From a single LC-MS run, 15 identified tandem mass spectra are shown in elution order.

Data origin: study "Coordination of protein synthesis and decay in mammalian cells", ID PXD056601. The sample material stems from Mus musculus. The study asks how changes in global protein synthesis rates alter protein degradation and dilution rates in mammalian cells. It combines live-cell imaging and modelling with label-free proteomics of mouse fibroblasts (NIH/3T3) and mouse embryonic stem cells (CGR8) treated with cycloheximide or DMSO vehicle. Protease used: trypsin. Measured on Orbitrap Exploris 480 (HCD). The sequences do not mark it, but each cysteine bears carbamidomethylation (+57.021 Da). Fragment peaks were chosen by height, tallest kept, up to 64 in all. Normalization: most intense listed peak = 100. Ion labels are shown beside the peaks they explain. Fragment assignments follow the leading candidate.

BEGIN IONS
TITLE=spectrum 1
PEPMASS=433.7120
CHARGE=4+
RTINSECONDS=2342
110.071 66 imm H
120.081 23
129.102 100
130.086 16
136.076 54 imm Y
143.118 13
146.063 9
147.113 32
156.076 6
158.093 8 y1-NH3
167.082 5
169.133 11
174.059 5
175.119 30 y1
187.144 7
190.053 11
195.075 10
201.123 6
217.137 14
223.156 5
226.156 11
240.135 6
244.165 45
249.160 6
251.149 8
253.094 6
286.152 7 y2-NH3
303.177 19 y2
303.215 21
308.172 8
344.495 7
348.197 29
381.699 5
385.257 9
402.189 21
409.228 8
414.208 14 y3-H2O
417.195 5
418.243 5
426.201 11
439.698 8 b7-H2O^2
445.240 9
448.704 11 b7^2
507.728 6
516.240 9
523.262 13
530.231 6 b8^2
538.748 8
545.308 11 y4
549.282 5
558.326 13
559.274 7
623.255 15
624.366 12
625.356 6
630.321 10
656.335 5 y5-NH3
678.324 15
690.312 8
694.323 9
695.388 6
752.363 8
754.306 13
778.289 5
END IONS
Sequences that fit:
* YKNHEHSYQLEQR: 0.90
Protein's organism: Mus musculus

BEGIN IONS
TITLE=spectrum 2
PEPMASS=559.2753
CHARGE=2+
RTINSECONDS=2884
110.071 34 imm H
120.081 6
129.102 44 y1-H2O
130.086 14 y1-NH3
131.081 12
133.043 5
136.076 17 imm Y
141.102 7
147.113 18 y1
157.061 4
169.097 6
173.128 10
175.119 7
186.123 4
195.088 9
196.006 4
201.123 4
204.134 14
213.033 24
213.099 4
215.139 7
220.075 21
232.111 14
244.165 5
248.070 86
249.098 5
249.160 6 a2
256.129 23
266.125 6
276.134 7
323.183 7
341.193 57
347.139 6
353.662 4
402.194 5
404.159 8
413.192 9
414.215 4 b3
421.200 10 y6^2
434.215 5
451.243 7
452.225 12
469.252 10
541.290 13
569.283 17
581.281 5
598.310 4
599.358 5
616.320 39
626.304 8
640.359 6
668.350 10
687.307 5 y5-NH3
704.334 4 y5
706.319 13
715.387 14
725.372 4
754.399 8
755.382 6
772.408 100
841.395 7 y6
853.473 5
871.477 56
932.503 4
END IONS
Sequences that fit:
* YLHQQWDK: 0.90
Protein's organism: Mus musculus

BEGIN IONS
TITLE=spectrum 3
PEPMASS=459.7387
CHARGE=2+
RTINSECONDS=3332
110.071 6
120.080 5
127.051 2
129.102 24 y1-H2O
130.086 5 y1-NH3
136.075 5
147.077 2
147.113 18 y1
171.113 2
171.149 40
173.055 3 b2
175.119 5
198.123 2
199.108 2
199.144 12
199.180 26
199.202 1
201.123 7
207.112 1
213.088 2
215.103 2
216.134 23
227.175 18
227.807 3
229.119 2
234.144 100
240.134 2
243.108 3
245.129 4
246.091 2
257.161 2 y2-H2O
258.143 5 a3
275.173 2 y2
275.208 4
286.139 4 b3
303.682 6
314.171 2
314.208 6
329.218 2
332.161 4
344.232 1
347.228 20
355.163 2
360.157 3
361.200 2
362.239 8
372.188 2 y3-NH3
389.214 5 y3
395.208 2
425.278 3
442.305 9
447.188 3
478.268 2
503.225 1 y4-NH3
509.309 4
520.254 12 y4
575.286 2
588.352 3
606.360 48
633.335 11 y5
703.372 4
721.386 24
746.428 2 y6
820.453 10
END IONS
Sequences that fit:
* GDILMNQK: 0.90
Protein's organism: Mus musculus
Likely also present: VVDPFSKK (2+), giving 199.144 -> b2, 275.208 -> y2, 314.171 -> b3, 362.239 -> y3, 509.309 -> y4, 606.360 -> y5, 721.386 -> y6, 820.453 -> y7

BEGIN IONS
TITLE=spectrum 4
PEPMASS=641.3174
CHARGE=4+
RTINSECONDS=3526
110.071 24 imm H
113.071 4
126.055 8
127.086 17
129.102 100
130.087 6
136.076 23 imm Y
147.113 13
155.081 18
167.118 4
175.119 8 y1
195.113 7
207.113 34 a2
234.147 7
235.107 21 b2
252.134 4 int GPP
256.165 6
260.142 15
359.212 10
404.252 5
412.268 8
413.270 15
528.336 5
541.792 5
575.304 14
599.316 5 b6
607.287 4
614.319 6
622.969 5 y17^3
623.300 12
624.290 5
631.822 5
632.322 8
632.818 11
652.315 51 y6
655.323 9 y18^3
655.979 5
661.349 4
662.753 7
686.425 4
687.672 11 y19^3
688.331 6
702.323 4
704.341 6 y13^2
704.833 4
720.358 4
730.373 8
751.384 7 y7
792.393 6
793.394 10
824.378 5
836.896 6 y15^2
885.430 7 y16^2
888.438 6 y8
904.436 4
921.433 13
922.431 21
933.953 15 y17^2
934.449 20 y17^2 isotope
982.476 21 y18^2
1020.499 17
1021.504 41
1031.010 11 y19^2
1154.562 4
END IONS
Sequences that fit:
* AYLGPPPPPHQGPPMHHVPGHEGR: 0.90
Protein's organism: Mus musculus
Likely also present: MKVEMEQGLSK (2+), giving 147.113 -> y1, 234.147 -> y2, 260.142 -> b2, 359.212 -> b3, 404.252 -> y4, 661.349 -> y6, 792.393 -> y7, 921.433 -> y8, 1020.499 -> y9

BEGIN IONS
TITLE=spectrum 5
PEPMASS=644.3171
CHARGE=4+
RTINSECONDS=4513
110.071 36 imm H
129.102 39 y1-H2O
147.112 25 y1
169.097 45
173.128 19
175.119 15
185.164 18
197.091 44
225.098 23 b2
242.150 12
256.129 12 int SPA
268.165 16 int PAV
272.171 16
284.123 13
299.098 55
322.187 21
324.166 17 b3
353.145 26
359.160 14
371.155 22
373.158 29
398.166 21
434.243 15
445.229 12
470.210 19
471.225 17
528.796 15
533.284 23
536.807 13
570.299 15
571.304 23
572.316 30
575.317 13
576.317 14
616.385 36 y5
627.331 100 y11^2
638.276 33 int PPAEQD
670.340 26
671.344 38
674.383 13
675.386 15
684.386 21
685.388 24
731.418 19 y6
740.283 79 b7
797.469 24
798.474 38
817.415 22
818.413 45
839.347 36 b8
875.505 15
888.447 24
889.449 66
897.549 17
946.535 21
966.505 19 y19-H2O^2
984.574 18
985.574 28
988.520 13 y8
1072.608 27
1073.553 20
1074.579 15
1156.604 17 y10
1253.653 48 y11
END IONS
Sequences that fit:
* SHVEDGDVAGSPAVPPAEQDPMKLK: 0.90
Protein's organism: Mus musculus

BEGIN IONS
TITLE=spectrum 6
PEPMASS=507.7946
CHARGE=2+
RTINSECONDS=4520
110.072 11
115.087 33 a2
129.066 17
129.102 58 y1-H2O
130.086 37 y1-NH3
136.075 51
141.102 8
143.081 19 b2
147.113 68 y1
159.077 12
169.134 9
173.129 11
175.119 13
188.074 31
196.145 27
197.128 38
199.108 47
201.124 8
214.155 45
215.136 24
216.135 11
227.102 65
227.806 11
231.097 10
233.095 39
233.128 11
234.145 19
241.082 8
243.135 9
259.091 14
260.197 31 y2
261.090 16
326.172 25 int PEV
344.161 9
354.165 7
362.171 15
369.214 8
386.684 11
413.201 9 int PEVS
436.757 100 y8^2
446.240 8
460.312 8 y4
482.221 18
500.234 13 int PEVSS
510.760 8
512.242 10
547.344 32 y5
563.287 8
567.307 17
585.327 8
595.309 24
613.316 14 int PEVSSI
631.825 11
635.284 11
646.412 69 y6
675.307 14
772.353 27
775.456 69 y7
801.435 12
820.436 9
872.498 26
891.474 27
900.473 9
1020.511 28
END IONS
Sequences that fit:
* AAPEVSSIIK: 0.99
Protein's organism: Mus musculus

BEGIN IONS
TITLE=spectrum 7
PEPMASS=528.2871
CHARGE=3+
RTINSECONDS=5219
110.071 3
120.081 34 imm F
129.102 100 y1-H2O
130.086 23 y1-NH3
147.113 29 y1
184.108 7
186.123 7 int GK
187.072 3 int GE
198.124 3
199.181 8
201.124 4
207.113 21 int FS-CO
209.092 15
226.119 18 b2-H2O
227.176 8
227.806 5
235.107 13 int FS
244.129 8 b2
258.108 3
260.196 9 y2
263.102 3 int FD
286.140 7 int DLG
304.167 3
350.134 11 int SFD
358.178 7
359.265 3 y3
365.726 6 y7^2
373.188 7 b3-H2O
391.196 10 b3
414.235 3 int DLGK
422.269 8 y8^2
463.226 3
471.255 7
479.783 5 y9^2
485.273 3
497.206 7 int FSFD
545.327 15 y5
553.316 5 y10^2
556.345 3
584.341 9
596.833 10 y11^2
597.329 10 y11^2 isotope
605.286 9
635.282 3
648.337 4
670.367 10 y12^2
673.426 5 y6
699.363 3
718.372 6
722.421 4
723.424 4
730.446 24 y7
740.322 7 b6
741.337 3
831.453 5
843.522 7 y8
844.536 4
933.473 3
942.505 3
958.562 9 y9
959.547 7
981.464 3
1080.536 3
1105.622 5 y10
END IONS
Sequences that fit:
* DKFSFDLGKGEVIK: 0.99
Protein's organism: Mus musculus

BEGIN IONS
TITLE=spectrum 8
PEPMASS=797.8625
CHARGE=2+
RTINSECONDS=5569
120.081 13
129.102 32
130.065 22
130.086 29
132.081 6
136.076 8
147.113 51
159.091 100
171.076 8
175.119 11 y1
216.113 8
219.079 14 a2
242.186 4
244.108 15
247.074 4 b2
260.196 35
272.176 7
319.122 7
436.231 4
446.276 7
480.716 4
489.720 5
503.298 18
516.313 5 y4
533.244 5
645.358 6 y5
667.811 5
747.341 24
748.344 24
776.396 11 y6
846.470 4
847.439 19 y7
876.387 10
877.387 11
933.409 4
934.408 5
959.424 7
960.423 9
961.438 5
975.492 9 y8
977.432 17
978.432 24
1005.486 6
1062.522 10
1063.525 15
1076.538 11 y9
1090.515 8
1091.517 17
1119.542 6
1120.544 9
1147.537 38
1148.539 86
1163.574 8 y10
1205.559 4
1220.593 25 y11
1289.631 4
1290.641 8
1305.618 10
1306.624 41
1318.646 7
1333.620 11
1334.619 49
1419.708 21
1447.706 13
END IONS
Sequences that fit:
* DMQGSTQAMEEIVR: 0.90
Protein's organism: Mus musculus
Likely also present: FNRDVDETIGWIK (2+), giving 147.113 -> y1, 260.196 -> y2, 446.276 -> y3, 503.298 -> y4, 533.244 -> b4, 747.341 -> b6, 846.470 -> y7, 876.387 -> b7, 977.432 -> b8, 1090.515 -> b9, 1147.537 -> b10, 1333.620 -> b11

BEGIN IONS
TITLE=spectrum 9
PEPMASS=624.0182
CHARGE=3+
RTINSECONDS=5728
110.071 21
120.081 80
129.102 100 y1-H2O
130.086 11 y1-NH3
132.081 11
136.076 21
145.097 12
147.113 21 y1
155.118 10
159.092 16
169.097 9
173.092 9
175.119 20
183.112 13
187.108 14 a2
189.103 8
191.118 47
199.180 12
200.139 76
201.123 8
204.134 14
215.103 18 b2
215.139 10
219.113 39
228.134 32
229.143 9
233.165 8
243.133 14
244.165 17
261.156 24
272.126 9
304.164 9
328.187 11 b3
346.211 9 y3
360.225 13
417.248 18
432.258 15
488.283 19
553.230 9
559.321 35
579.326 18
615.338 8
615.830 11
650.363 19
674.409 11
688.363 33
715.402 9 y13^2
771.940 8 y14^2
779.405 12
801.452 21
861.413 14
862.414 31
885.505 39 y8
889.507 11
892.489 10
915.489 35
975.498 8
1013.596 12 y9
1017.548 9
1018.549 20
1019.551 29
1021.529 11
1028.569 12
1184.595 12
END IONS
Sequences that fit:
* VDIIETSVKPSILEAQK: 0.90
Protein's organism: Mus musculus
Likely also present: TADHQYMEGFKYELEAFKER (4+), giving 173.092 -> b2, 175.119 -> y1, 304.164 -> y2, 432.258 -> y3, 579.326 -> y4, 650.363 -> y5, 779.405 -> y6, 892.489 -> y7, 1021.529 -> y8, 1184.595 -> y9

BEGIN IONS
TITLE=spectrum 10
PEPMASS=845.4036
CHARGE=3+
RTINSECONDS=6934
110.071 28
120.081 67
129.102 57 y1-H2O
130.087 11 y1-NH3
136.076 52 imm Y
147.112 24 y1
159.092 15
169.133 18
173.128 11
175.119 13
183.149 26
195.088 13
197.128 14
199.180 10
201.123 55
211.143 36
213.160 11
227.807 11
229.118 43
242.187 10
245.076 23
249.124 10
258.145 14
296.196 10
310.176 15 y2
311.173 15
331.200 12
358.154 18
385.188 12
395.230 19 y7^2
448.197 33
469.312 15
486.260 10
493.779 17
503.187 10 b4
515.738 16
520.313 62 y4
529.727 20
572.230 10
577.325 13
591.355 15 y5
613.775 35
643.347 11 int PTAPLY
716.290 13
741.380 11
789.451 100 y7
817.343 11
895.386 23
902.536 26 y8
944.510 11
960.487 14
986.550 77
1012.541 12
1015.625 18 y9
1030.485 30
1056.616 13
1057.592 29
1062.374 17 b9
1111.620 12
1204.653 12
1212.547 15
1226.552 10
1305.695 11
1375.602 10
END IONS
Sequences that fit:
* MENQSENNDIDEVIIPTAPLYK via the M+1 peak: 0.90

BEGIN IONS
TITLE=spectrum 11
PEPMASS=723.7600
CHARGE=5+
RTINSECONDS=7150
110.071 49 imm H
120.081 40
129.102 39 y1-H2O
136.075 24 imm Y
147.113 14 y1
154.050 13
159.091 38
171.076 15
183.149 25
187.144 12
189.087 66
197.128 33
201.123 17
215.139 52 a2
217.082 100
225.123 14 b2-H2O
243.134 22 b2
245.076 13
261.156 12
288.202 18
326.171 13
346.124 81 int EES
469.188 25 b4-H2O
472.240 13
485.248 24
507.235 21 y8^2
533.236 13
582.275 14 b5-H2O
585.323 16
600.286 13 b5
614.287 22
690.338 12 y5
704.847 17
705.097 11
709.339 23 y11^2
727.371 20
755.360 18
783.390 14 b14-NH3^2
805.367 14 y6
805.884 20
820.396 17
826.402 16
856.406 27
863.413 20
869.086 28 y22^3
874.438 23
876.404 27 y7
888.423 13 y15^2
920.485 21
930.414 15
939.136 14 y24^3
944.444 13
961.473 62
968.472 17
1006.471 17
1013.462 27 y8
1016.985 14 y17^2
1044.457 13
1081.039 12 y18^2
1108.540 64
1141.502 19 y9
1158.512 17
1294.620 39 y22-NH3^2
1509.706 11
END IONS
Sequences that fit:
* ELEDLLSPLEESVKEQSGTIYLQHADEEREK: 0.90
Protein's organism: Mus musculus

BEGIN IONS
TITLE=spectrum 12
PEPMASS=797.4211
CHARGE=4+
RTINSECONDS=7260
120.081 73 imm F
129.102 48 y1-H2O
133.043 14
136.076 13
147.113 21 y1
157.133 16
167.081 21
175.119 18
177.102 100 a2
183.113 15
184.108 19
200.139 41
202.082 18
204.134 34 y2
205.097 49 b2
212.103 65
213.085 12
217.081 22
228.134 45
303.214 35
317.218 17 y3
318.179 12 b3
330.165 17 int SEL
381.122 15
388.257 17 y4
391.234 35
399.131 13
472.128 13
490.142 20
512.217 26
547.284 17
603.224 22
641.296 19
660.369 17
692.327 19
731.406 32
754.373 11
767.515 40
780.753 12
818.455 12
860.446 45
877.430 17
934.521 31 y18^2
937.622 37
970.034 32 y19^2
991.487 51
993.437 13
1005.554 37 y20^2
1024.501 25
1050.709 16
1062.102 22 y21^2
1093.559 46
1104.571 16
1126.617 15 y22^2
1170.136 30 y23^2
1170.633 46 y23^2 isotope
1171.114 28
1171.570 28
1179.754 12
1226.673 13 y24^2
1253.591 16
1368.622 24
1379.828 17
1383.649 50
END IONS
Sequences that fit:
* GFLNSSELSELAAGPDREGSLKDQLALAIGK: 0.90
Protein's organism: Mus musculus
Likely also present: NLDCPELISEFMK (2+), giving 228.134 -> b2, 641.296 -> y5, 1093.559 -> y9, 1253.591 -> y10, 1368.622 -> y11

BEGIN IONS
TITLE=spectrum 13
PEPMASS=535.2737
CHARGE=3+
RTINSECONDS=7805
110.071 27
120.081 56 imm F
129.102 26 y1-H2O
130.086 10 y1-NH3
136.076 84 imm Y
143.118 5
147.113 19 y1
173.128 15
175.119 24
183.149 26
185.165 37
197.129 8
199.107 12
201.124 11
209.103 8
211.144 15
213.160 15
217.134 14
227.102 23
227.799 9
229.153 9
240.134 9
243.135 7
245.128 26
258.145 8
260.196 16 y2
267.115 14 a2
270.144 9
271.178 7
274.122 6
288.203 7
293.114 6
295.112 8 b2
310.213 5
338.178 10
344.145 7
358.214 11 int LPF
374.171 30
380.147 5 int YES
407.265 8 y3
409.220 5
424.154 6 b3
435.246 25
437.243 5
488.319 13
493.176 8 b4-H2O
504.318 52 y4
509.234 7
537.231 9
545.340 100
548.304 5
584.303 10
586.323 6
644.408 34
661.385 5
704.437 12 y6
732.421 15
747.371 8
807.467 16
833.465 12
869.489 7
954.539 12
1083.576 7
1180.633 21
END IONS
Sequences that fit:
* MYESFIESLPFLK: 0.99
Protein's organism: Mus musculus
Likely also present: VLPIPEFYVGSILR (3+), giving 175.119 -> y1, 213.160 -> b2, 288.203 -> y2, 310.213 -> b3, 488.319 -> y4, 545.340 -> y5, 644.408 -> y6, 807.467 -> y7, 954.539 -> y8, 1083.576 -> y9, 1180.633 -> y10

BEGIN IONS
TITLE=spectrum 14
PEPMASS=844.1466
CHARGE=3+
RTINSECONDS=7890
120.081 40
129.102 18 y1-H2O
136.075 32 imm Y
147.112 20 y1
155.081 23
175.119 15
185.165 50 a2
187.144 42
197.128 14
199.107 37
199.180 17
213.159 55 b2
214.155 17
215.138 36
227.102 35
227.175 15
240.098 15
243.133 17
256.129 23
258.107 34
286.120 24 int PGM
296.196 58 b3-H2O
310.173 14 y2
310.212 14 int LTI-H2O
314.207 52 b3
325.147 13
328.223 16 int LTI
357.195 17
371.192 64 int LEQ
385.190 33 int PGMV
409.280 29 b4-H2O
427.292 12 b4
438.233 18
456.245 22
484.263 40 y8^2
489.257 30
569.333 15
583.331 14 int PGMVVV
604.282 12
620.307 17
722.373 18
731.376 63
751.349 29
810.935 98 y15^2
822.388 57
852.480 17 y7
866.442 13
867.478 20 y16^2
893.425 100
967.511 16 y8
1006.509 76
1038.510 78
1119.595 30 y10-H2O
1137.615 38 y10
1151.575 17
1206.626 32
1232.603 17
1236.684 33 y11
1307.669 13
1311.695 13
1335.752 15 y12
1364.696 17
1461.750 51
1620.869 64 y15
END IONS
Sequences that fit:
* VLTILEQIPGMVVVADKTAELYK: 0.99
Protein's organism: Mus musculus

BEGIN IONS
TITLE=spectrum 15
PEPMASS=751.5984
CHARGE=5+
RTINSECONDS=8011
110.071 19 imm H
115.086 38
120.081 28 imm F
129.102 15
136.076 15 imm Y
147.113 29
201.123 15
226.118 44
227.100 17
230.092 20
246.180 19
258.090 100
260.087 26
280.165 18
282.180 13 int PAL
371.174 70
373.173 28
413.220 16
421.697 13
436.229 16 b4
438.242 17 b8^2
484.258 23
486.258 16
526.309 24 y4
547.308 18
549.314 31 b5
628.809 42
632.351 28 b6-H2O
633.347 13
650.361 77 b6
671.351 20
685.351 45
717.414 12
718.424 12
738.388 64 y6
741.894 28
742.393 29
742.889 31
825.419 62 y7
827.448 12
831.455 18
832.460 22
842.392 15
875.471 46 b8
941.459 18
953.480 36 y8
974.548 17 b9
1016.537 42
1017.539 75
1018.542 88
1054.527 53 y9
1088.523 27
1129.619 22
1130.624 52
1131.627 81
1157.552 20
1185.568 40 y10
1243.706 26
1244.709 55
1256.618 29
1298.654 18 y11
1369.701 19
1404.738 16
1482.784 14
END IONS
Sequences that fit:
* ALHNLTPQVPEYIAMHVFPALLLMTQSPDLHTR: 0.90
Protein's organism: Mus musculus